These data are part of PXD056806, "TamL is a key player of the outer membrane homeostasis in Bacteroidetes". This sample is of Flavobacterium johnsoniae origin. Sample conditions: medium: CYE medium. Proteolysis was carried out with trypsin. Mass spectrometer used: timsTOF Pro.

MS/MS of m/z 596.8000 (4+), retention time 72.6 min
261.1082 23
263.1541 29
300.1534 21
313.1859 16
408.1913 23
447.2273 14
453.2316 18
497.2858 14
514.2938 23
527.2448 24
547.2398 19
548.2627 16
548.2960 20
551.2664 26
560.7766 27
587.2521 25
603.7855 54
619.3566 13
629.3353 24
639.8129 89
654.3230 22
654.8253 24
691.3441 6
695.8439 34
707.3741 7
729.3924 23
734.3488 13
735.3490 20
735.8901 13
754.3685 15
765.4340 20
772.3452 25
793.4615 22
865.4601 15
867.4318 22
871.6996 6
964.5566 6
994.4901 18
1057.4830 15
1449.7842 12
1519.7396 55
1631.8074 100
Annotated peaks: 691.34 is y6; 603.79 is y12^2+; 695.84 is y14^2+ +LA; 1519.74 is y15 +E; 867.43 is y17^2+ +TI; 300.15 is b3 +GLE; 447.23 is b4 +F; 865.46 is b8; 994.49 is b9 +E; 551.27 is y11-H2O^2+; 734.35 is b7-H2O
Peptide candidates:
  GLEFFGTIELASGGDKAGTDDKR (90%)
PTMs: none | Chemical formula: C103H162N28O37 | Calculated monoisotopic mass: 2383.1656 Da | Precursor mass error: +2.2 ppm | Share of listed intensity explained: 28% | Backbone bonds with an ion: 7 of 22 | From protein: Porin (SAMN05444388_101124, A0A1M5FVJ1)